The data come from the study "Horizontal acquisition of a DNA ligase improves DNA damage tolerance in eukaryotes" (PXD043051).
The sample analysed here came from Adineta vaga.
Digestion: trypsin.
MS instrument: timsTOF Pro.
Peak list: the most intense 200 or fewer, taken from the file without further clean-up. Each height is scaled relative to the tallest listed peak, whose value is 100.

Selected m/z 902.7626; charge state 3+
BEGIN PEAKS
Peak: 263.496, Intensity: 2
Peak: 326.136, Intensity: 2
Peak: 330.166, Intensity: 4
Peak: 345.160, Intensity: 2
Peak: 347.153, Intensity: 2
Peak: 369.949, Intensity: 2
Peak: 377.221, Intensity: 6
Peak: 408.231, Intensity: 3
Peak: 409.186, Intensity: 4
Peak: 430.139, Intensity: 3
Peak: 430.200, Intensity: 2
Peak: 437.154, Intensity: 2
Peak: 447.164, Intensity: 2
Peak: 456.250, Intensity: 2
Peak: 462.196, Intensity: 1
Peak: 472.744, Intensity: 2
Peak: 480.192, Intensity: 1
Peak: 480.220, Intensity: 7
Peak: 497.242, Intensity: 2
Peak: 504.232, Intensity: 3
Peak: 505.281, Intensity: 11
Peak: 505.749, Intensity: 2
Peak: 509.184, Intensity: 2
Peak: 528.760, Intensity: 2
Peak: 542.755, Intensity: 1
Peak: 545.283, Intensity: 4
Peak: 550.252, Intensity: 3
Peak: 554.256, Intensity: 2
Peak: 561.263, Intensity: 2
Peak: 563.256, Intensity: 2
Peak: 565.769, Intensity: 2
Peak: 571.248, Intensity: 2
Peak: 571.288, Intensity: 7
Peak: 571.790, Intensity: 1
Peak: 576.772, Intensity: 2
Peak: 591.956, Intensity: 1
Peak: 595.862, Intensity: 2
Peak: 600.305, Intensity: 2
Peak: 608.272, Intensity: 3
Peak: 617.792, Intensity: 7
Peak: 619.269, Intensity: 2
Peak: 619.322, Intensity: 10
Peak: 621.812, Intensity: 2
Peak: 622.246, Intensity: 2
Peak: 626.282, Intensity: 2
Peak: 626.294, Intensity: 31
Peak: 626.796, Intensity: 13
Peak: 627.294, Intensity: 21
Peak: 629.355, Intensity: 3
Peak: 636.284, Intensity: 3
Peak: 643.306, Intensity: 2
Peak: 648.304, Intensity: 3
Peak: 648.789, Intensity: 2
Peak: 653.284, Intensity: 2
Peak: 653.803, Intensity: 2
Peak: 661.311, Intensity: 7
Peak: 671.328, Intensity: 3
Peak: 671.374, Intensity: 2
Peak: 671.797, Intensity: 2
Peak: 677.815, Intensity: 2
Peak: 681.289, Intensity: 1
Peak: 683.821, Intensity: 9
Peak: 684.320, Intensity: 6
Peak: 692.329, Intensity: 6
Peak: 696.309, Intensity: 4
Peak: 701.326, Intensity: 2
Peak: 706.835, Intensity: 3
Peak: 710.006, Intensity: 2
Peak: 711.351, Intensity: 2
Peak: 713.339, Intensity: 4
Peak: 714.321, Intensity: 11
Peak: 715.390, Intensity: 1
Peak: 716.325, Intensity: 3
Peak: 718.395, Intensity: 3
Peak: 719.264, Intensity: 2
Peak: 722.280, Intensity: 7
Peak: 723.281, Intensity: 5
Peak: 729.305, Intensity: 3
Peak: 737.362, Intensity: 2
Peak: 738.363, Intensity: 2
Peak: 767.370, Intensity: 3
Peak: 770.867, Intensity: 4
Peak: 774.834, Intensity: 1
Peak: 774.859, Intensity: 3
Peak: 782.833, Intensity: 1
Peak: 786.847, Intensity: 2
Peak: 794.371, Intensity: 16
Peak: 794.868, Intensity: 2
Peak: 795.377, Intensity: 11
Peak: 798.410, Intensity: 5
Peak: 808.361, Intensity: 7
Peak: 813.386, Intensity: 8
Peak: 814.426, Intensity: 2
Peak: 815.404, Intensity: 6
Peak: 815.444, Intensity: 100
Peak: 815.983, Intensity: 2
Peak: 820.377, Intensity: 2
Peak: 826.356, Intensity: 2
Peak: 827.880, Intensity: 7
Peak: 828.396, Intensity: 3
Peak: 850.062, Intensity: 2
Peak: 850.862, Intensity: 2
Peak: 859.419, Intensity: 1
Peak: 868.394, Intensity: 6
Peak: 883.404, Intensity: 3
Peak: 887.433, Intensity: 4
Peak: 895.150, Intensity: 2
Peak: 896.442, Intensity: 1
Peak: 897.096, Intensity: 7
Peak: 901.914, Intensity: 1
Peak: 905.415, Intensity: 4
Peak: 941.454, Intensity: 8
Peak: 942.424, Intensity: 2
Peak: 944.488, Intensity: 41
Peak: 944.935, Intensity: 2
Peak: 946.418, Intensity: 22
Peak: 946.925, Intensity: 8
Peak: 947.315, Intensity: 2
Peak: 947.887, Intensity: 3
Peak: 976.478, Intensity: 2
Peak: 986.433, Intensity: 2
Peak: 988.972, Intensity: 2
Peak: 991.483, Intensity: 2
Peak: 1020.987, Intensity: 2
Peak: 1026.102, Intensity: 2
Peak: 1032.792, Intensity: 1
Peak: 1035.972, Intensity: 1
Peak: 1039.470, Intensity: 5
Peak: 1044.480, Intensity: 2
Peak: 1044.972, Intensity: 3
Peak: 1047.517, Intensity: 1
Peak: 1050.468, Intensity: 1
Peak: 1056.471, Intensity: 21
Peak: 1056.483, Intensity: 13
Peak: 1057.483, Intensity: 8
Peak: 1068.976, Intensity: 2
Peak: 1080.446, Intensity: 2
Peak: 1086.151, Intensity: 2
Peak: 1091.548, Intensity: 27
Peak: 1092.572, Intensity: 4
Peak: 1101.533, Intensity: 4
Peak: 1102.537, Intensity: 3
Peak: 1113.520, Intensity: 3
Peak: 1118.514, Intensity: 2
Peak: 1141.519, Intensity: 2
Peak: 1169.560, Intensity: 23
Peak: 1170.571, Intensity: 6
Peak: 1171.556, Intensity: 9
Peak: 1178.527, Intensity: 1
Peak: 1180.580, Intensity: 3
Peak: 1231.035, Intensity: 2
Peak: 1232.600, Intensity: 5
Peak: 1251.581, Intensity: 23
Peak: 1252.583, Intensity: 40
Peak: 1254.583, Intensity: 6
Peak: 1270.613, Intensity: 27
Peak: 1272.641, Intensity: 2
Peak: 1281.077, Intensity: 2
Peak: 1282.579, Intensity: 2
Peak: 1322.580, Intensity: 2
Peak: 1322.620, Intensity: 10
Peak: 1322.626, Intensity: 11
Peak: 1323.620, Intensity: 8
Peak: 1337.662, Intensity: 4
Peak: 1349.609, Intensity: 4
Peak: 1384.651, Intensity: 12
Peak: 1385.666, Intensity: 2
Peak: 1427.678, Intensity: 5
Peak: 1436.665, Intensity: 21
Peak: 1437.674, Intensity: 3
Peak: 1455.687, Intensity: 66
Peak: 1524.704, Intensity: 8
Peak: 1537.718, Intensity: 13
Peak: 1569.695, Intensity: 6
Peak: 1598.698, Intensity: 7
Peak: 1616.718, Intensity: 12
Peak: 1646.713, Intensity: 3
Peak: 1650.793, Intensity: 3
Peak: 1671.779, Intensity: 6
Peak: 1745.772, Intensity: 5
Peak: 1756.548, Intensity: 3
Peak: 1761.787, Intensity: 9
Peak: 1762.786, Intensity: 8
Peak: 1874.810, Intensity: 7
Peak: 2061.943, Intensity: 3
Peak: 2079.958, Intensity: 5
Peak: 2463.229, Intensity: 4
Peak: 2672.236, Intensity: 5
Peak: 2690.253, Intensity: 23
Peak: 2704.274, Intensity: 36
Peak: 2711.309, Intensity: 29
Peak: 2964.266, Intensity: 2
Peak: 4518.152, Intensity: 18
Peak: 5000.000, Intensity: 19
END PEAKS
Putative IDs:
* AAHEAFSVQDITNAC[+57.0215]FEPVNQMVK, secure, 99%
Molecular formula: C117H180N32O38S2
Theoretical neutral mass: 2705.2578 Da
Intensity explained: 55%
Bonds covered: 20 of 23
Labelled peaks: 330.166 = int(DIT); 377.221 = y3; 408.231 = y7++; 409.186 = b4; 447.164 = int(TNAC[+57.0215]); 472.744 = y8++; 480.220 = b5; 505.281 = y4; 576.772 = b11-NH3++; 617.792 = y10-NH3++; 619.322 = y5; 626.294 = y10++; 626.796 = y10++ iso1; 683.821 = b13-H2O++; 684.320 = b13-H2O++ iso1; 696.309 = b7-H2O; 714.321 = b7; 718.395 = y6; 798.410 = y7-NH3; 808.361 = b15++; 813.386 = b8; 815.444 = y7; 883.404 = y15++; 897.096 = p-NH3+++; 941.454 = b9; 944.488 = y8; 946.418 = b17++; 946.925 = b17++ iso1; 986.433 = b18-NH3++; 1035.972 = b19-NH3++; 1044.480 = b19++; 1056.471 = b10; 1057.483 = b10 iso1; 1091.548 = y9; 1169.560 = b11; 1170.571 = b11 iso1; 1231.035 = b22++; 1251.581 = y10; 1252.583 = b12-H2O; 1270.613 = b12; 1282.579 = y22++; 1322.626 = y11; 1323.620 = y11 iso1; 1384.651 = b13; 1385.666 = b13 iso1; 1436.665 = y12; 1437.674 = y12 iso1; 1455.687 = b14; 1537.718 = y13; 1598.698 = b15-NH3; 1650.793 = y14; 1745.772 = b16-NH3; 1874.810 = b17-NH3; 2061.943 = y18-H2O; 2079.958 = y18